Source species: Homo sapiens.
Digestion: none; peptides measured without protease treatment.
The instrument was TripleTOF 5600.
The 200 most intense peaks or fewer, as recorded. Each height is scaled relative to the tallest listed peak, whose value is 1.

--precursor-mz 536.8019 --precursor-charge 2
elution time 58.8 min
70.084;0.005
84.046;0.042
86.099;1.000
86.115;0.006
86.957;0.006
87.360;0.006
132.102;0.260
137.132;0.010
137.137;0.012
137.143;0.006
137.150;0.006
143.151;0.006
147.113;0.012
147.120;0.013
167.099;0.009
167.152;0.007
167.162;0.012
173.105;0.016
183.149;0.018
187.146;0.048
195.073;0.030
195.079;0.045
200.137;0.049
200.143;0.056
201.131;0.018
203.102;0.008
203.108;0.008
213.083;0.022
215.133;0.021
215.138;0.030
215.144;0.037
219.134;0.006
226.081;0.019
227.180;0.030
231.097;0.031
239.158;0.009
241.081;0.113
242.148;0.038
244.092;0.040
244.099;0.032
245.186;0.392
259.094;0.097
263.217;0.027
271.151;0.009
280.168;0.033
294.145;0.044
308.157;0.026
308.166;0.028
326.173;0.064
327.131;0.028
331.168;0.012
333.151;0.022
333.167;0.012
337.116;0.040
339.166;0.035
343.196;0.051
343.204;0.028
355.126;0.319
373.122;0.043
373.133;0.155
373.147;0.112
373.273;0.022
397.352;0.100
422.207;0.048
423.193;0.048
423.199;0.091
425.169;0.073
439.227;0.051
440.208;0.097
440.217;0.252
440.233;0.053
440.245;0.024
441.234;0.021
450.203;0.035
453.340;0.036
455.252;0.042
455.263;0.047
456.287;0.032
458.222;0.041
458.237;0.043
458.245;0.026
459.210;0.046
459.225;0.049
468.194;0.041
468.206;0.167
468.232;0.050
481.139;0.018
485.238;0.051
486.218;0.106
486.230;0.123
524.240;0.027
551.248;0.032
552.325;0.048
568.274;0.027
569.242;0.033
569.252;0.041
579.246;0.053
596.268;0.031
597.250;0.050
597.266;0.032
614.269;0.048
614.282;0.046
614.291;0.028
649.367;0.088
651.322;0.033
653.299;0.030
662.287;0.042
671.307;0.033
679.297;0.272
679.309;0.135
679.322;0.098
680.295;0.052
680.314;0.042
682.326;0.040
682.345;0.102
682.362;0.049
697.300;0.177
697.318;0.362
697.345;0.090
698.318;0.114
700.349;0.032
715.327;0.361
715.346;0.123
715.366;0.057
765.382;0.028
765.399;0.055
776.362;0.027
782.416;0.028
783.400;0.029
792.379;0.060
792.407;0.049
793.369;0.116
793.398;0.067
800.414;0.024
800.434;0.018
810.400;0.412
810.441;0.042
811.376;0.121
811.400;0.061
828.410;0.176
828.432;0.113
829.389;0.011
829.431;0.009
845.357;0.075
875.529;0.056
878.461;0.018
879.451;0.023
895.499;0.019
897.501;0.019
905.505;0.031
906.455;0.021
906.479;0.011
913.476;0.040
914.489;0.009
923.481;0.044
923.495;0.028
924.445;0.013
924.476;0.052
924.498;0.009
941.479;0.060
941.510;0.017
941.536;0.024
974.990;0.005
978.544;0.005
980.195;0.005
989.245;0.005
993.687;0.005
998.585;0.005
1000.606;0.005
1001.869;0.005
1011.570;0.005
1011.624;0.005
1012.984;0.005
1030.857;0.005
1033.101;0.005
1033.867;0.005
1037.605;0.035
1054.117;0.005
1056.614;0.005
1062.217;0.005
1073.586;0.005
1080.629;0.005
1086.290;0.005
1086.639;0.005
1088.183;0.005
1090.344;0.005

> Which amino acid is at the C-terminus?
Leucine or isoleucine (L/I)

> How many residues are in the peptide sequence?
Peptide length = 9 residues.

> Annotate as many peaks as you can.
* 132.10 = y1
* 245.19 = y2
* 259.09 = b2
* 373.13 = b3
* 486.22 = b4
* 614.28 = b5
* 715.33 = b6
* 828.41 = b7
* 941.48 = b8
* 241.08 = b2-H2O
* 355.13 = b3-H2O
* 468.21 = b4-H2O
* 596.27 = b5-H2O
* 597.25 = b5-NH3
* 697.32 = b6-H2O
* 810.40 = b7-H2O
* 811.38 = b7-NH3
* 923.48 = b8-H2O
* 924.48 = b8-NH3
* 231.10 = a2
* 458.22 = a4
* 800.41 = a7
* 187.15 = internal TL-CO
* 215.14 = internal TL
* 226.08 = internal EN-H2O
* 242.15 = internal IQ
* 244.09 = internal EN
* 343.20 = internal IQT
* 485.24 = internal ENIQ
* 86.10 = imm L/I
* 698.32 = b6-H2O isotope
* 811.40 = b7-H2O isotope

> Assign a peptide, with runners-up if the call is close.
EENIQTLLI [0.99]